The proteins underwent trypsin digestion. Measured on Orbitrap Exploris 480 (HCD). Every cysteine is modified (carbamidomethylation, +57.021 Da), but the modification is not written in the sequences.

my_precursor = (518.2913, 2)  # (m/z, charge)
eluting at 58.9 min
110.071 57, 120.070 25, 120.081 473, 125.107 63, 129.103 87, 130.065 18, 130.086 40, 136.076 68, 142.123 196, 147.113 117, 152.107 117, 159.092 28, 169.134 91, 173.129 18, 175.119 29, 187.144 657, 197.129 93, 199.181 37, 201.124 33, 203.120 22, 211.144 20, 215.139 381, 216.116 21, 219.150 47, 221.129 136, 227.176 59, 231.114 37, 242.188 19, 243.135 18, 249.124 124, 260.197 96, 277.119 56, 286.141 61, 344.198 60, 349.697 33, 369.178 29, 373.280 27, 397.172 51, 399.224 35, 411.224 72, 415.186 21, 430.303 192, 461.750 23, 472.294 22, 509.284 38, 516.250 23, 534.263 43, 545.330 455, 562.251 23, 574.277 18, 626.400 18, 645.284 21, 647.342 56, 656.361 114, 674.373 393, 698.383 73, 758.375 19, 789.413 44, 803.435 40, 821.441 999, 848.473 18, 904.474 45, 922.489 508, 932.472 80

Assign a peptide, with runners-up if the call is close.
LTFEN[Deamidated]GLLK
Confidence: almost certain, 99%

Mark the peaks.
y1 +K 147.113; y2 +L 260.197; y3 +L 373.280; y4 +G 430.303; y5 +N[Deamidated] 545.330; y6 +E 674.373; y7 +F 821.441; y7^2+ 411.224; y8 +T 922.489; y8^2+ 461.750; b2 +LT 215.139; y1-18 129.103; y1-17 130.086; y2-18 242.188; y6-18 656.361; y7-18 803.435; y8-18 904.474; b2-18 197.129; b3-18 344.198; b6-18 645.284; b7-18 758.375; a2 187.144; parent-18^2+ 509.284; LL-28 internal 199.181; TF-28 internal 221.129; LL internal 227.176; TF-18 internal 231.114; TF internal 249.124; FE internal 277.119; N[Deamidated]GL internal 286.141; N[Deamidated]GLL internal 399.224; EN[Deamidated]GL internal 415.186; F immonium 120.081

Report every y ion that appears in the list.
y1, y2, y3, y4, y5, y6, y7 and y8.

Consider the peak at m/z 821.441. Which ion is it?
At m/z 821.441: y7, corresponding to the last 7 residues (FENGLLK), charge 1+.